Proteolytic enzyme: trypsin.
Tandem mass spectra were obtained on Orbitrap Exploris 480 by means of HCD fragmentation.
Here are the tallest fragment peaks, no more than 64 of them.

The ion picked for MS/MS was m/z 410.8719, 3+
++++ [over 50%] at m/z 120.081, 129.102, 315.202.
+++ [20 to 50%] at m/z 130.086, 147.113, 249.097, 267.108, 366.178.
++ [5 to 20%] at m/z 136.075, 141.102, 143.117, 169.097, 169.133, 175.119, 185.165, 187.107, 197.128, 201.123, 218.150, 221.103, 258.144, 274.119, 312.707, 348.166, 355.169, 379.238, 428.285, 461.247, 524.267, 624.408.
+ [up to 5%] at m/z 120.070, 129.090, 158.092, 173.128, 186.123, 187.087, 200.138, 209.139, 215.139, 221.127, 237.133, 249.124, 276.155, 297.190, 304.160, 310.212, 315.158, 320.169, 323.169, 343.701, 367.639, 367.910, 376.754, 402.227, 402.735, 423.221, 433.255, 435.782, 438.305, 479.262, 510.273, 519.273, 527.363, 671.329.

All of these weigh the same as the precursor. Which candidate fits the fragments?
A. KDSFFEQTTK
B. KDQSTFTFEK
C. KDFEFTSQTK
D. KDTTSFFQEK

Best fit: B
The b and y ion matches total 1 for A, 5 for B, 1 for C and 2 for D.

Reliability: 98%
Peak assignments:
- 120.081: immonium F
- 129.102: y1-H2O
- 130.086: y1-NH3
- 147.113: y1
- 221.103: b4-H2O++
- 258.144: y2-H2O
- 276.155: y2
- 423.221: y3
- 524.267: y4
- 671.329: y5
Further peaks fit a co-eluting peptide: EHVIKPVIPAK (3+, m/z 410.92): y2 218.150, b2 267.108, y3 315.202, b3 366.178, y4 428.285, b4 479.262, y6 624.408